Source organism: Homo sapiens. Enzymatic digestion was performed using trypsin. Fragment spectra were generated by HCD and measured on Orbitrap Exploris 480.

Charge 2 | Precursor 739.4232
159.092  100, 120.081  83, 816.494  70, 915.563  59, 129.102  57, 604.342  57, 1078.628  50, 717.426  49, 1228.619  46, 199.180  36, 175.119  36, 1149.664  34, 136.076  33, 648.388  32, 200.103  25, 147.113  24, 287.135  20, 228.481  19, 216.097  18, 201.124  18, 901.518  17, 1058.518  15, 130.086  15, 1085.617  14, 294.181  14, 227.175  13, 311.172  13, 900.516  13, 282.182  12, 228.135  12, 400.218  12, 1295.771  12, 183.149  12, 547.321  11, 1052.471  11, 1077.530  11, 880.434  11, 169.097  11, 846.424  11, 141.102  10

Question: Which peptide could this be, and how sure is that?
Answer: ISQAYVVLGSATLR
Confidence: near certain

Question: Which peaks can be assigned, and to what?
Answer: {"y8": 816.494, "y9": 915.563, "y6": 604.342, "y10": 1078.628, "y7": 717.426, "y1": 175.119, "y11": 1149.664, "Imm-Y": 136.076, "int. SQA": 287.135, "int. GSA": 216.097, "b2": 201.124, "b3-H2O": 311.172, "b4": 400.218, "y5": 547.321}

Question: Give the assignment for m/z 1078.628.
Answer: The peak at m/z 1078.628 is the ion y10, which here means the last 10 residues (YVVLGSATLR), charge 1+.

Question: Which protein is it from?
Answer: DnaJ homolog subfamily C member 30, mitochondrial (DNAJC30, Q96LL9), residues 94 to 107.

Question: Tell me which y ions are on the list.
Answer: y1, y5, y6, y7, y8, y9, y10 and y11.